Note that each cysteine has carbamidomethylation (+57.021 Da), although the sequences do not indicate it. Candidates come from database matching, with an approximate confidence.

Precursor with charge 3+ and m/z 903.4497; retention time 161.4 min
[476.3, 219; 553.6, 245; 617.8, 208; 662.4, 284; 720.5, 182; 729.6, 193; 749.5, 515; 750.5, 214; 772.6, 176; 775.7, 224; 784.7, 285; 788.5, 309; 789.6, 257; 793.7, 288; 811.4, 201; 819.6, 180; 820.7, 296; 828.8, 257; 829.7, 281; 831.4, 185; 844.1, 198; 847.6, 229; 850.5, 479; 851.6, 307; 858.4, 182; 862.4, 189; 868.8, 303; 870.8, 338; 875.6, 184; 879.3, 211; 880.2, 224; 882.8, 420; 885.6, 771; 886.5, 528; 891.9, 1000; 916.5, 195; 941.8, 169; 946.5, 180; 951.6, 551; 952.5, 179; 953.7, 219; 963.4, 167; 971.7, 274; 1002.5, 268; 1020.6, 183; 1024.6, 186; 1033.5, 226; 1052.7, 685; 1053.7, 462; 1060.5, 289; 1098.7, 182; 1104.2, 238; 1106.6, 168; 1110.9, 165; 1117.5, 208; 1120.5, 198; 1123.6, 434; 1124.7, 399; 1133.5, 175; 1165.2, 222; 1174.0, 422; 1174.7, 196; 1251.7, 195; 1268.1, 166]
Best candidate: SKGGNYVTFGEFGLQATTTSWITSR - very high
Mods: none
Formula: C121H182N32O39
Mass error: +1.1 ppm
Source protein: Large ribosomal subunit protein uL16 (rplP, A6QJ85)
Position in protein: 21-45
Precursor neutral mass: 2707.327 Da
Fragment ions:
| m/z | ion |
|---|---|
| 476.3 | y4 |
| 662.4 | y5 +W |
| 749.5 | y6 +S |
| 850.5 | y7 +T |
| 951.6 | y8 +T |
| 1052.7 | y9 +T |
| 1123.6 | y10 +A |
| 1251.7 | y11 +Q |
| 729.6 | b14++ |
| 793.7 | b15++ +Q |
| 1174.0 | b22++ |
| 1106.6 | y10-NH3 |
| 720.5 | b14-H2O++ |
| 971.7 | b19-H2O++ |
| 750.5 | y6 iso1 |
| 851.6 | y7 iso1 |
| 952.5 | y8 iso1 |
| 1053.7 | y9 iso1 |

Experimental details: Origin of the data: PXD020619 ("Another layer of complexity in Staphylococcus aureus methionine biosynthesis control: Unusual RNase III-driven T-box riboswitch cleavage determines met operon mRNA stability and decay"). The sample originates from Staphylococcus aureus subsp. aureus str. Newman. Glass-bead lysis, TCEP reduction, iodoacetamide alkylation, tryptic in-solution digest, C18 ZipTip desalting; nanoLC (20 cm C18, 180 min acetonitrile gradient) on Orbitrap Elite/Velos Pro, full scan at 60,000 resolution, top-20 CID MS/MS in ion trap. Digestion protease: trypsin. The data were collected using CID fragmentation. Low-resolution MS/MS; allow 0.5 m/z on fragment masses.